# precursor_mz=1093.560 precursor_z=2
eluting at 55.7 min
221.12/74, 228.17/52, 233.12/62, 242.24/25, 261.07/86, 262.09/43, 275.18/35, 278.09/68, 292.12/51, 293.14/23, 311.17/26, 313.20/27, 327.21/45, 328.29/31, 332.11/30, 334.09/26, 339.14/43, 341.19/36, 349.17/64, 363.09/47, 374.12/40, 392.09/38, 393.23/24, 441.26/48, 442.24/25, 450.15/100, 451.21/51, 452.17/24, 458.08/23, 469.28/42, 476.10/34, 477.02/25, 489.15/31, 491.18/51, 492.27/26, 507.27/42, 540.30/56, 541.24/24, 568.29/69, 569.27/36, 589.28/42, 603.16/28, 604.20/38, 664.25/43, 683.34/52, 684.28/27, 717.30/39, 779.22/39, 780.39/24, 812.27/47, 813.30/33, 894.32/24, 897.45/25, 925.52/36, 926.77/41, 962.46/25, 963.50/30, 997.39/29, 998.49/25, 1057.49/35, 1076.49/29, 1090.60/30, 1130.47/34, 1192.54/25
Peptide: KLNLVDELGFYDDTITAMK
Assignment confidence: very high, 99%
Chemical formula: C98H156N22O32S | Bond coverage: 12 of 18 | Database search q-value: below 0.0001 | From protein: Putative signal peptide peptidase SppA (sppA, O34525) | Residues: 258-276 | Organism: Bacillus subtilis
Matched peaks:
* 242.24 = b2
* 278.09 = y2
* 332.11 = y3-NH3
* 339.14 = b3-NH3
* 349.17 = y3
* 441.26 = a4
* 450.15 = y4
* 469.28 = b4
* 568.29 = b5
* 664.25 = y6
* 683.34 = b6
* 684.28 = b6+i
* 779.22 = y7
* 780.39 = y7+i
* 812.27 = b7 or b14²⁺
* 894.32 = y8
* 897.45 = a8
* 925.52 = b8
* 1057.49 = y9

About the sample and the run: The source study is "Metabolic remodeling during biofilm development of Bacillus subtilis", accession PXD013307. Species sampled: Bacillus subtilis subsp. subtilis NCIB 3610 = ATCC 6051 = DSM 10. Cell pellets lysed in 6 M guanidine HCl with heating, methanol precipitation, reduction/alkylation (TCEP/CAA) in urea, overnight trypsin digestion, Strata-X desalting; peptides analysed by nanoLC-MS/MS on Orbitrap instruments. Experimental condition: strain: NCIB 3610; material: pellicle biofilm cells; time: 28 h. The proteins had been digested by trypsin. Method used for fragmentation: HCD. Fragment tolerance: 0.5 m/z.